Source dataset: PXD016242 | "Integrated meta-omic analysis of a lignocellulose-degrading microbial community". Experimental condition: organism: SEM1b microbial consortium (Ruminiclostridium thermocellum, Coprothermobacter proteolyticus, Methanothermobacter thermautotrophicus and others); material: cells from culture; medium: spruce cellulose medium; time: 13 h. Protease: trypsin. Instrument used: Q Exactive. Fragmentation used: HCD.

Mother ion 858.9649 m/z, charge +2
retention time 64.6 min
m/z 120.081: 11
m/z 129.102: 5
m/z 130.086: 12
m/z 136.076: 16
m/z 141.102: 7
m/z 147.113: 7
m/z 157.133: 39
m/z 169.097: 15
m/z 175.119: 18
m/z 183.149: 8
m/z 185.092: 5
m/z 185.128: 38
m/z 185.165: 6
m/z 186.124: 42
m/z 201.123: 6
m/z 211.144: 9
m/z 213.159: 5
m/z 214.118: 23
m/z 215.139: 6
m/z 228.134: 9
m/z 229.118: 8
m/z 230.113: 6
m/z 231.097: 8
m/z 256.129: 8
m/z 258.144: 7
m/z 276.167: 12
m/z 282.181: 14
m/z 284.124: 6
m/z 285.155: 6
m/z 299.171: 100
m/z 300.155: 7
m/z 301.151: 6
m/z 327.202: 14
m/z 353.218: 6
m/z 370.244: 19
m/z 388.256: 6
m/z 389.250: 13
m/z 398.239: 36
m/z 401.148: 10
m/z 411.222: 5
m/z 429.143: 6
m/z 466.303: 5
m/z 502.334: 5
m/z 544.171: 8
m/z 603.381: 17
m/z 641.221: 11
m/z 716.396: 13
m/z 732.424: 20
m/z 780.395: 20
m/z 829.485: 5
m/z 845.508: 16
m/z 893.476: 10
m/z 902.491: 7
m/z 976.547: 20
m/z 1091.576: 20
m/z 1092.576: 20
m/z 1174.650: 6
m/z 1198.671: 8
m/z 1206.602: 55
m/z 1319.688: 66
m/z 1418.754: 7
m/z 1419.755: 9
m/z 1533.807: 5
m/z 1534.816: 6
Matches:
1. AINVIDDMLETIITR 0.99
Modifications: none
Theoretical neutral mass: 1715.9128 Da
Precursor mass error: +1.4 ppm
Bonds covered: 13 of 14
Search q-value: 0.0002
From protein: Flagellar hook-associated protein 1 (flgK, A3DHL7)
Location: 469-483
Stretches of unproven order: A1-I2
Peak assignments:
- 175.119: y1
- 276.167: y2
- 389.250: y3
- 502.334: y4
- 603.381: y5
- 732.424: y6
- 845.508: y7
- 976.547: y8
- 1091.576: y9
- 1206.602: y10
- 1319.688: y11
- 1418.754: y12
- 185.128: b2
- 299.171: b3
- 398.239: b4
- 157.133: a2
- 370.244: a4
- 185.165: int. VI-CO
- 186.124: int. NV-CO
- 201.123: int. ID-CO
- 213.159: int. VI
- 214.118: int. NV
- 215.139: int. TI
- 228.134: int. IN
- 229.118: int. ID
- 231.097: int. ET
- 327.202: int. INV
- 1092.576: y9 isotope
- 1419.755: y12 isotope